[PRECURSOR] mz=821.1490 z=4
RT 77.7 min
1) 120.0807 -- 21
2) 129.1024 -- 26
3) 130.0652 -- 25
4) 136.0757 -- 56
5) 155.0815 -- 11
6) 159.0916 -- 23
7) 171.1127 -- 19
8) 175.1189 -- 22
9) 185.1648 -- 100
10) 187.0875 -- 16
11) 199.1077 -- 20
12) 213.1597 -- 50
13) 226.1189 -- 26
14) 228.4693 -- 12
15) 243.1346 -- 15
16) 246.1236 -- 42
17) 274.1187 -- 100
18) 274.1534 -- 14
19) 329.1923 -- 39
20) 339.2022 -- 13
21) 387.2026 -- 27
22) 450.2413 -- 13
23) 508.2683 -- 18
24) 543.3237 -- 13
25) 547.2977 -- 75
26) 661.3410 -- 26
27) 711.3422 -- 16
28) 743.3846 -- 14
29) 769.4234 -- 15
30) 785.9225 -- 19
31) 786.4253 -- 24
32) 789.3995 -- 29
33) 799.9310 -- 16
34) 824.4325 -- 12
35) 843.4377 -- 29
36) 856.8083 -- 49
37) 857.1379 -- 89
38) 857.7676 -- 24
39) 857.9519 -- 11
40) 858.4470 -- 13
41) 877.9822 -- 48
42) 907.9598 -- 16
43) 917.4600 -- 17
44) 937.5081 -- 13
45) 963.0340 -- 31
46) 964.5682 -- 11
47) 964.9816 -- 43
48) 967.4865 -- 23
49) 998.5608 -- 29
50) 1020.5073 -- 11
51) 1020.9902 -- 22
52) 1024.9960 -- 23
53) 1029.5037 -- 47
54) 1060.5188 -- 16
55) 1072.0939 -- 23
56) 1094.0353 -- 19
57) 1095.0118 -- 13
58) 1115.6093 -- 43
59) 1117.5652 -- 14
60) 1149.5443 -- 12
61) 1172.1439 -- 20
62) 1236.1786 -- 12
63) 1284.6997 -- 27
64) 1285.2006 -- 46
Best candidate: TKETSVNWCLADGYDLEILDGTRGTVDGPR
Assignment confidence: strong, 90%
Competing matches: -
Molecular formula: C140H221N39O50S | Calculated monoisotopic mass: 3280.5670 Da | Precursor error: -0.0 ppm | Matched intensity: 14% | Bond coverage: 8 of 29 | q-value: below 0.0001 | Species: Homo sapiens | Order taken from the database: T1-L10, G13-D15, E17-D20, G21-D27, G28-P29
Ion assignments:
Imm-Y: 136.0757
Imm-W: 159.0916
y1: 175.1189
y3: 329.1923
y10²⁺: 508.2683
y14²⁺: 743.3846
y15²⁺: 799.9310
y18²⁺: 967.4865
y19²⁺: 1024.9960
y20²⁺: 1060.5188

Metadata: Source organism: Homo sapiens. Sample details: strain: HEK-293T; material: nuclear extract; extract: mNeonGreen-Trap immunoprecipitation. Protease used: trypsin. The fragmentation method was HCD, and the measurements were made on Orbitrap Exploris 480.